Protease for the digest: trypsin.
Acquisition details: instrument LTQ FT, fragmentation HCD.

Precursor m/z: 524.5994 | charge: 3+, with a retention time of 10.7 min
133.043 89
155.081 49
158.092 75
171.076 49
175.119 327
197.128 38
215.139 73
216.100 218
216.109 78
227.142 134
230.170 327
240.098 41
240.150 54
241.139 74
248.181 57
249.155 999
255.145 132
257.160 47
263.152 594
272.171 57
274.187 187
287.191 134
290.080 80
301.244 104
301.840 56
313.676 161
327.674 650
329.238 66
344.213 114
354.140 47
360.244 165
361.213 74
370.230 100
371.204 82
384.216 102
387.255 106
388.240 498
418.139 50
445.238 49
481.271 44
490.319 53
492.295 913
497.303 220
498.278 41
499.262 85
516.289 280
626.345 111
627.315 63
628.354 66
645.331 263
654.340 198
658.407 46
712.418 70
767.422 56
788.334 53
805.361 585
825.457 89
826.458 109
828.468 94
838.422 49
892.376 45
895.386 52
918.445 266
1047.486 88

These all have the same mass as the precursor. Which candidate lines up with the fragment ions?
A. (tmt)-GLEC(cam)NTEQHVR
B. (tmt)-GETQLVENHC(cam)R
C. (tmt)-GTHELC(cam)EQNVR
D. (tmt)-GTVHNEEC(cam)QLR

Candidate C: (tmt)-GTHELC(cam)EQNVR.

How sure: secure
What each peak is: C(cam) immonium (133.043), y1-NH3 (158.092), y1 (175.119), cleaved tag (230.170), y2-NH3 (257.160), b3++ (263.152), y2 (274.187), b1 (287.191), C(cam)E internal (290.080), b4++ (327.674), a2 (360.244), b2-H2O (370.230), y3-NH3 (371.204), b5++ (384.216), b2 (388.240), C(cam)EQ internal (418.139), a3 (497.303), y4-H2O (498.278), y4-NH3 (499.262), y4 (516.289), a4 (626.345), y5-H2O (627.315), y5 (645.331), b4 (654.340), b5 (767.422), y6-NH3 (788.334), y6 (805.361), y7 (918.445), y8 (1047.486)